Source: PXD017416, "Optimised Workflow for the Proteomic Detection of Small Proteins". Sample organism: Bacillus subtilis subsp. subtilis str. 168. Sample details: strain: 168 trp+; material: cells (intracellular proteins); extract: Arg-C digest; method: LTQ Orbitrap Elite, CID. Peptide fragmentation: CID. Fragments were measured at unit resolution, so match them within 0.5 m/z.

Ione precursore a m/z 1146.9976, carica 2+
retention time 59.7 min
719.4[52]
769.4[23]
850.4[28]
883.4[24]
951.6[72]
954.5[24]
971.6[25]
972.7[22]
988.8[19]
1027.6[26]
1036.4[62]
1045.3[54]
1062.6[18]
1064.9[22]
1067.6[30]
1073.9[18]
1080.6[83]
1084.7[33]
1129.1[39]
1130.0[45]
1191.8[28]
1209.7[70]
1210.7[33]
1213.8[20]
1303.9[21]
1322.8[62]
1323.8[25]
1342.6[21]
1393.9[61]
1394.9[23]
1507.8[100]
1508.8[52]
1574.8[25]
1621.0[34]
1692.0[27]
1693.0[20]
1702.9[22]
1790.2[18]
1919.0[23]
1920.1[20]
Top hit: GADENDALNALEETMKSEGLGE
ID confidence: near certain, 99%
Elemental formula: C92H149N25O41S | Calculated mass: 2292.0064 Da | Precursor error: -11.2 ppm | From protein: Phosphocarrier protein HPr (ptsH, P08877) | Species: Bacillus subtilis | Residues the ladder does not order: G1-D6, S17-E18
Annotation: 719.4: y7, 850.4: y8 +M, 951.6: y9 +T, 1080.6: y10 +E, 1209.7: y11 +E, 1322.8: y12 +L, 1393.9: y13 +A, 1507.8: y14 +N, 1621.0: y15 +L, 1692.0: y16 +A, 971.6: b10, 1084.7: b11 +L, 1213.8: b12 +E, 1342.6: b13 +E, 1574.8: b15 +TM, 1702.9: b16 +K, 1919.0: b18 +SE, 988.8: b19^2 +G, 1045.3: b20^2 +L, 1073.9: b21^2 +G, 1062.6: y10-18, 1191.8: y11-18, 769.4: b8-17, 883.4: b9-17, 954.5: b10-17, 1067.6: b11-17, 1210.7: y11+i, 1323.8: y12+i, 1394.9: y13+i, 1508.8: y14+i, 1693.0: y16+i, 1920.1: b18+i